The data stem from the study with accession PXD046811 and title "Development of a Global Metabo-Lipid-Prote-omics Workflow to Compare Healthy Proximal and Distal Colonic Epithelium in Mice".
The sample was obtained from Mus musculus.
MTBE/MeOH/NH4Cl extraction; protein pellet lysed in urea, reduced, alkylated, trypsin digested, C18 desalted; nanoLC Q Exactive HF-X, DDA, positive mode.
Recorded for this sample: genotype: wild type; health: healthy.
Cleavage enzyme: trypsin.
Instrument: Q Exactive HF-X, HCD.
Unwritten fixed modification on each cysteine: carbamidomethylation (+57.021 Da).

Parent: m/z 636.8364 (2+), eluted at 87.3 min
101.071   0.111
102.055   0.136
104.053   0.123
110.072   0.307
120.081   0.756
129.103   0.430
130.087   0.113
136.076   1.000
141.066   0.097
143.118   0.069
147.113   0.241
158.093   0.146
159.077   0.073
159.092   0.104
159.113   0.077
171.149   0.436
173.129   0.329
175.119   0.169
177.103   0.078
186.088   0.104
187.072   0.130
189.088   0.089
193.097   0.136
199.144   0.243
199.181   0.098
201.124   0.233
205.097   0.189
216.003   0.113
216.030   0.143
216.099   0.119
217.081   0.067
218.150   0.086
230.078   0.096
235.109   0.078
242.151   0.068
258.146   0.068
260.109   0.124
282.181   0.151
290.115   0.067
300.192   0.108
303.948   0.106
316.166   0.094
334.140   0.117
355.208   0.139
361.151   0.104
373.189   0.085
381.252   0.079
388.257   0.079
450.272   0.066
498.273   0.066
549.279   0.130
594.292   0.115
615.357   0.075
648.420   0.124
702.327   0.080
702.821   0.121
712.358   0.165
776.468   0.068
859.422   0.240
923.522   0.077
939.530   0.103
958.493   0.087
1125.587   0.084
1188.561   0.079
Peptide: FGEYQFLLQK
P(correct): 99%
Modifications: none | Molecular formula: C62H89N13O16 | Precursor mass error: +2.5 ppm | Share of listed intensity explained: 37% | Bonds covered: 6 of 9 | From protein: TRAF-interacting protein with FHA domain-containing protein A (Tifa, Q793I8) | Protein positions: 119-128 | Taxon: Mus musculus
Peak identities:
  101.071 immonium Q
  102.055 immonium E
  120.081 immonium F
  129.103 y1-18
  130.087 y1-17
  136.076 immonium Y
  147.113 y1
  177.103 a2
  205.097 b2
  258.146 y2-17
  334.140 b3
  388.257 y3
  776.468 y6
  939.530 y7
  1125.587 y9